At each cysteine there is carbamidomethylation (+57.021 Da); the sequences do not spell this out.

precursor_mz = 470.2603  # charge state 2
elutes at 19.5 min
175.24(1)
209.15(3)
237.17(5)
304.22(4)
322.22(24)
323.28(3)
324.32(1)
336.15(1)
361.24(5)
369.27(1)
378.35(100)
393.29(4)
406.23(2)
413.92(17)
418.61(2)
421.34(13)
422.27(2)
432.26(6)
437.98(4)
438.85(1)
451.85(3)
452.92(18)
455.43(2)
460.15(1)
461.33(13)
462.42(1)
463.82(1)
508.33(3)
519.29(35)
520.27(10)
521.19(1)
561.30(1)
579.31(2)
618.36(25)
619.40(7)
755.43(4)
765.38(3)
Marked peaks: 361.24 y3+ | 432.26 y4+ | 519.29 y5+ | 618.36 y6+ | 755.43 y7+ | 378.35 y7++ | 413.92 y8++ | 322.22 b3+ | 421.34 b4+ | 508.33 b5+ | 579.31 b6+ | 765.38 b8+ | 393.29 a4+ | 461.33 parent-H2O++ | 422.27 b4+ iso1 | 520.27 y5+ iso1
Putative peptide: LAHVSAGER, 99%
Formula: C39H66N14O13 | Theoretical neutral mass: 938.4934 Da | Precursor error: +13.5 ppm | Share of listed intensity explained: 81% | Bond coverage: 7 of 8 | Order not shown by the fragments: G7-E8

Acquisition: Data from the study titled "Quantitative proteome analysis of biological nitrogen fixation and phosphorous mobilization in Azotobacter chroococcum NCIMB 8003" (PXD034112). Cells washed in phosphate buffer, sonicated, proteins precipitated with 2D Clean-Up kit, resuspended in urea buffer; label-free LC-MS/MS on Orbitrap Fusion. Conditions of this sample: organism: Azotobacter chroococcum; strain: NCIMB 8003; material: cells. The proteins underwent trypsin digestion. Setup: Orbitrap Fusion, CID. Fragment m/z values are accurate only to about 0.5.